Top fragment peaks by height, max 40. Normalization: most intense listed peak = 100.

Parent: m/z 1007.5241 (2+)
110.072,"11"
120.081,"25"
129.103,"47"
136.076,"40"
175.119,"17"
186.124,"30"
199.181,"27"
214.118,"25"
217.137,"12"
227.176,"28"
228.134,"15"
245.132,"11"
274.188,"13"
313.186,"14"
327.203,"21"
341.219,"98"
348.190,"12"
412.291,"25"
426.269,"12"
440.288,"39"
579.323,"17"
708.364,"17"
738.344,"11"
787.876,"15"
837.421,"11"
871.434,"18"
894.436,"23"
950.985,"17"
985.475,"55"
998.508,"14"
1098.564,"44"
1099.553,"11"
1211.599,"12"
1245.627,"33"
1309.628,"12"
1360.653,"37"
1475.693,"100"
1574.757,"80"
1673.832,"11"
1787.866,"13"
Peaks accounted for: 175.119 is y(1), 579.323 is y(4), 708.364 is y(5), 871.434 is y(6), 985.475 is y(7), 1098.564 is y(8), 1245.627 is y(9), 1360.653 is y(10), 1475.693 is y(11), 738.344 is y(11)++, 1574.757 is y(12), 787.876 is y(12)++, 1673.832 is y(13), 837.421 is y(13)++, 1787.866 is y(14), 894.436 is y(14)++, 950.985 is y(15)++, 227.176 is b(2), 341.219 is b(3), 440.288 is b(4), 199.181 is a(2), 412.291 is a(4), 998.508 is p-H2O++, 186.124 is NV-CO internal, 214.118 is NV internal, 228.134 is LN internal, 313.186 is NVV internal, 327.203 is LNV internal, 120.081 is immonium F, 136.076 is immonium Y
Call: ILNVVDDFINYEFKER - 99%
Molecular formula: C93H140N22O28
Theoretical neutral mass: 2013.0207 Da
Precursor mass error: +6.4 ppm
Intensity explained: 86%
Protein's organism: Methanococcus maripaludis
Neutral mass: 2013.034 Da
Residues whose order the peaks leave open: F13-E15

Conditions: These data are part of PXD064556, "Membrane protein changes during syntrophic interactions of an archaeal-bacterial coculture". Species in the dataset: Nitratidesulfovibrio vulgaris str. Hildenborough and Methanococcus maripaludis S2. Conditions of this sample: treatment: monoculture; material: whole cells; medium: CCMA medium, anaerobic, 37 °C; time: stationary phase. Enzyme: trypsin. Precursors were fragmented using HCD; instrument: Orbitrap Exploris 480.